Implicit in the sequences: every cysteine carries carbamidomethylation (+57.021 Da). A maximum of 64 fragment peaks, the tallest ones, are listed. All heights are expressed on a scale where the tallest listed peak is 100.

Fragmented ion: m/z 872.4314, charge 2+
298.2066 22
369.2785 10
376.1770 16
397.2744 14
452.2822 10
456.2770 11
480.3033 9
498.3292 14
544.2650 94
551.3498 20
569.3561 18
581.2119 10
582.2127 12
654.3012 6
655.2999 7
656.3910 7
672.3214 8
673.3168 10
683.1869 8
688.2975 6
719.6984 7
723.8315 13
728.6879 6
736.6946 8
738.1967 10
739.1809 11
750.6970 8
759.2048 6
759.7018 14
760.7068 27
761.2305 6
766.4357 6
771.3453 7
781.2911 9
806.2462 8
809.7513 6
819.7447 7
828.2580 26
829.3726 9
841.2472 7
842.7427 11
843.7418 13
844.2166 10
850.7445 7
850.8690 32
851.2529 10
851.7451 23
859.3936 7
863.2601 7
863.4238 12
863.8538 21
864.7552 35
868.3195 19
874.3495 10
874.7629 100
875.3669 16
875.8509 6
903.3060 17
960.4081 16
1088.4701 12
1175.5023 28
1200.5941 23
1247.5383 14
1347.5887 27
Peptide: ALLVTASQCQQPADNK
Probability: 0.99
Modifications: only the fixed ones
Chemical formula: C72H122N22O26S
Theoretical neutral mass: 1742.8621 Da
Precursor error: -8.0 ppm
Explained intensity: 38%
Bonds covered: 9 of 15
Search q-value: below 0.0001
Precursor neutral mass: 1742.848 Da
Order taken from the database: A1-L3, C9-Q10, P12-A13, D14-K16
Fragment annotation: 376.1770 is y3, 544.2650 is y5, 672.3214 is y6, 960.4081 is y8, 1088.4701 is y9, 1175.5023 is y10, 1347.5887 is y12, 723.8315 is y13 2+, 298.2066 is b3, 397.2744 is b4, 498.3292 is b5, 569.3561 is b6, 656.3910 is b7, 1200.5941 is b11, 654.3012 is y6-H2O, 655.2999 is y6-NH3, 480.3033 is b5-H2O, 551.3498 is b6-H2O, 766.4357 is b8-H2O, 863.4238 is precursor-H2O 2+

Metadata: Sample details: organism: Macaca fascicularis; material: sperm. enzyme=trypsin. For these measurements the instrument was timsTOF Pro.